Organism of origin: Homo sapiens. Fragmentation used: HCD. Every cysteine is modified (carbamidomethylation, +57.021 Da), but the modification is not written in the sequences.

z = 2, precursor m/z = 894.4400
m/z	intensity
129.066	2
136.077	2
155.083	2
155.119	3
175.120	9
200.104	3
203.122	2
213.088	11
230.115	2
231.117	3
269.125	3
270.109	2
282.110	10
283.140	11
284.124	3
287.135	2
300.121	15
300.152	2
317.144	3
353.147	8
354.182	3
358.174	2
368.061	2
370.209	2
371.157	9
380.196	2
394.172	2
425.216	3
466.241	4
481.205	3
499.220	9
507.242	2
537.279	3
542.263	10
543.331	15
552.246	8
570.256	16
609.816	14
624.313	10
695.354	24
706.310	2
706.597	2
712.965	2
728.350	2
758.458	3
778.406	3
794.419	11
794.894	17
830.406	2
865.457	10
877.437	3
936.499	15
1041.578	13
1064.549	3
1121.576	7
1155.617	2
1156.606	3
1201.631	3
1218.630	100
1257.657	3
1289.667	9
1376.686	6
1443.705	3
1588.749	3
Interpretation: GAAPDSAPGQAAVASAYQR
Assignment confidence: very strong
Close rivals: none
Modifications: none
Elemental formula: C75H118N24O27
Calculated monoisotopic mass: 1786.8598 Da
Precursor error: +3.1 ppm
Share of listed intensity explained: 80%
Bonds covered: 15 of 18
What each peak is: 129.066 [b2] | 136.077 [imm Y] | 155.083 [int. PG] | 175.120 [y1] | 200.104 [b3] | 213.088 [int. PD] | 230.115 [int. ASA] | 282.110 [int. PDS-H2O] | 283.140 [int. PGQ] | 284.124 [int. APD] | 300.121 [int. PDS] | 354.182 [int. APGQ] | 370.209 [int. QAAV] | 371.157 [int. APDS] | 394.172 [b5-H2O] | 425.216 [int. PGQAA] | 466.241 [y3] | 481.205 [b6-H2O] | 499.220 [b6] | 537.279 [y4] | 542.263 [a7] | 552.246 [b7-H2O] | 570.256 [b7] | 609.816 [y12^2+] | 624.313 [y5] | 695.354 [y6] | 706.310 [b9-H2O] | 794.419 [y7] | 794.894 [y16^2+] | 830.406 [y17^2+] | 865.457 [y8] | 936.499 [y9] | 1064.549 [y10] | 1121.576 [y11] | 1218.630 [y12] | 1289.667 [y13] | 1376.686 [y14]